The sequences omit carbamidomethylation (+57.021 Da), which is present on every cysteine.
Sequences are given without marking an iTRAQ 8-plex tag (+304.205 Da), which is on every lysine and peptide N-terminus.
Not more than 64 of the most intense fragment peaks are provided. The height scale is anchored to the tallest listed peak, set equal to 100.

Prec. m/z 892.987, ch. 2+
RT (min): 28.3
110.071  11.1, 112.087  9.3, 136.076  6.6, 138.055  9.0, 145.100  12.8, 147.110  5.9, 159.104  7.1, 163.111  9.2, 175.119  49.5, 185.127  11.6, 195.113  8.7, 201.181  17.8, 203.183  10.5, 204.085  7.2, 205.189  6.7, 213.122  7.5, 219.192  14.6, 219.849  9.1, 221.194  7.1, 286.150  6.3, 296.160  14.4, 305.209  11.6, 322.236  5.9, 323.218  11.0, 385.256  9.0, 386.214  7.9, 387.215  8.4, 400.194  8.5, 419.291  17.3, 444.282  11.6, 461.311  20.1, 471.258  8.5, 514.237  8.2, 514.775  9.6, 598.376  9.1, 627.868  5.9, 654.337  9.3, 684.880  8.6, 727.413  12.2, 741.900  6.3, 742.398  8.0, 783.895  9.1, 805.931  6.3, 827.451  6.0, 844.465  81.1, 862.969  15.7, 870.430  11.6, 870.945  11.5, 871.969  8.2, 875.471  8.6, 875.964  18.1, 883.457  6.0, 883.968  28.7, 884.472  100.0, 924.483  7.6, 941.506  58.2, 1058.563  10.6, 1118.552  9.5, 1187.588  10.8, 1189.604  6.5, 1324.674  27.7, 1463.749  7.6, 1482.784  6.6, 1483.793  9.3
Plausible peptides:
1. RHEVDSILNNQR | firm
Mods: only the fixed ones | Explained intensity: 58% | Bonds covered: 9 of 11 | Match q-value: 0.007 | Organism: Penaeus vannamei | Precursor neutral mass: 1783.959 Da | Residues the ladder does not order: V4-D5
Peak annotations: 110.071 H immonium, 112.087 R-NH3 immonium, 175.119 y1, 286.150 y2-NH3, 400.194 y3-NH3, 461.311 b1, 514.237 y4-NH3, 514.775 b6²⁺, 598.376 b2, 627.868 b8²⁺, 684.880 b9²⁺, 727.413 b3, 741.900 b10²⁺, 742.398 b10²⁺ isotope, 805.931 b11²⁺, 827.451 y7-NH3, 844.465 y7, 883.968 p-H2O²⁺, 884.472 p-NH3²⁺, 924.483 b5-NH3, 941.506 b5, 1058.563 y9, 1187.588 y10, 1324.674 y11, 1482.784 b10, 1483.793 b10 isotope

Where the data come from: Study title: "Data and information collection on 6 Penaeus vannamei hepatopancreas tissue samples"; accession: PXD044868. This one is from Penaeus vannamei. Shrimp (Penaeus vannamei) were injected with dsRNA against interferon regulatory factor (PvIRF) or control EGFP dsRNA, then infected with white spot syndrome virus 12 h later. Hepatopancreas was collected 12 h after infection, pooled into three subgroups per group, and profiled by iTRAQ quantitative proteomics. Peptides were produced with trypsin as the protease. Recorded on Q Exactive HF.